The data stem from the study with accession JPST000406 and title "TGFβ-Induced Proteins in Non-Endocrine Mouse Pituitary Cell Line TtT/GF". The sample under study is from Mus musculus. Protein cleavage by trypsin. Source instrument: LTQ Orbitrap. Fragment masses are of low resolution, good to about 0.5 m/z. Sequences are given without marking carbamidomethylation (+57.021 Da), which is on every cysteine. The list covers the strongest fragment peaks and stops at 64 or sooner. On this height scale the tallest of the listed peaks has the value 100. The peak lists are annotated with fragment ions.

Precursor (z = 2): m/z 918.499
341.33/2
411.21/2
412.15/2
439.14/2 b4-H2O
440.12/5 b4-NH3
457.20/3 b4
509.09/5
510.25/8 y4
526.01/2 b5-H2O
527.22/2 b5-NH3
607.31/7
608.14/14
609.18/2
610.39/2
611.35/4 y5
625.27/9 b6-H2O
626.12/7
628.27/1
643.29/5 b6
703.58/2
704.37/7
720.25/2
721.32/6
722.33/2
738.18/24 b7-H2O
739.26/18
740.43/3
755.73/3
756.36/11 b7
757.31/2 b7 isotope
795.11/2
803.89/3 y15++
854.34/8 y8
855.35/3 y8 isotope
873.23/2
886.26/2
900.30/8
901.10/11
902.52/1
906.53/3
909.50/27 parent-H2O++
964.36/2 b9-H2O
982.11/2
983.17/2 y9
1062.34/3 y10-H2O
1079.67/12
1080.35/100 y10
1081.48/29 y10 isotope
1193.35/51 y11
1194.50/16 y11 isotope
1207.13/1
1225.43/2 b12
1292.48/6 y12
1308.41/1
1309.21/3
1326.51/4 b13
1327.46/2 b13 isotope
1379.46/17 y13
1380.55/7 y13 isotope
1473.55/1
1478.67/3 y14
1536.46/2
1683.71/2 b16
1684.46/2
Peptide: QTQVSVLPEGGETPLFK(+6)
Certainty: confident
Intensity explained: 72%; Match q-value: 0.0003; Observed mass: 1834.983 Da; Order not shown by the fragments: Q1-T2, G10-E12, P14-F16